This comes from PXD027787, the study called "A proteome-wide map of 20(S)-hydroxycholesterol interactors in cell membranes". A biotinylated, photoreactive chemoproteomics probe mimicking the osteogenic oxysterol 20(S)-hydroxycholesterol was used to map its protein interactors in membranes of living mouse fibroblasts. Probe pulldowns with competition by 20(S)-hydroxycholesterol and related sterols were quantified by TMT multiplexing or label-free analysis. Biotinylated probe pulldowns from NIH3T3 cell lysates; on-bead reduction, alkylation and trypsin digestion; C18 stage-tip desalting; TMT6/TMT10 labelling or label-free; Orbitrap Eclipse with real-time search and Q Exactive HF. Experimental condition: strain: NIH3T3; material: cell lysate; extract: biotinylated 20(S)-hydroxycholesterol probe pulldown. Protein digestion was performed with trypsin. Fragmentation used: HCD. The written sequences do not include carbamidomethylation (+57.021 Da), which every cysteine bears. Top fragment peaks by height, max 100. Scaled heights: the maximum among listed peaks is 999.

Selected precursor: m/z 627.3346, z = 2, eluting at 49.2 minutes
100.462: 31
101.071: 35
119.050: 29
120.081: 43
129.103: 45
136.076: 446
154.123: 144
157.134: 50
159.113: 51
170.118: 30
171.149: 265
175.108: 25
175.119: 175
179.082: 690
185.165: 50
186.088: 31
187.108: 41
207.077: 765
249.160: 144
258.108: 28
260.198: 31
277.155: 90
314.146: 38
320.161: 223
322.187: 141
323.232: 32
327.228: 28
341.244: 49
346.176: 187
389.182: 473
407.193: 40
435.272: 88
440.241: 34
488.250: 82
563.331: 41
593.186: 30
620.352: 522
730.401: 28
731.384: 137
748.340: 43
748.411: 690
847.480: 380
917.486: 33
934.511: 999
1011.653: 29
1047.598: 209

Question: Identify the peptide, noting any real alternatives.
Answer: [+43.0058]-YLSVQGQLFR
Chance of being right: 90%

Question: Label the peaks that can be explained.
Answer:
101.071,Q immonium
120.081,F immonium
136.076,Y immonium
159.113,internal-SV-CO
175.119,y1
179.082,a1
186.088,internal-QG
187.108,internal-SV
207.077,b1
314.146,internal-QGQ
320.161,b2
322.187,y2
389.182,b3-H2O
407.193,b3
435.272,y3
488.250,b4-H2O
563.331,y4
620.352,y5
731.384,y6-NH3
748.411,y6
847.480,y7
917.486,y8-NH3
934.511,y8
1047.598,y9

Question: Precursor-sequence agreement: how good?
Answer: Calculated m/z 627.3355 implies an error of -1.4 ppm.

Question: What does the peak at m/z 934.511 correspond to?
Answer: The annotation at m/z 934.511 is y8, which stands for the last 8 residues (SVQGQLFR), charge 1+.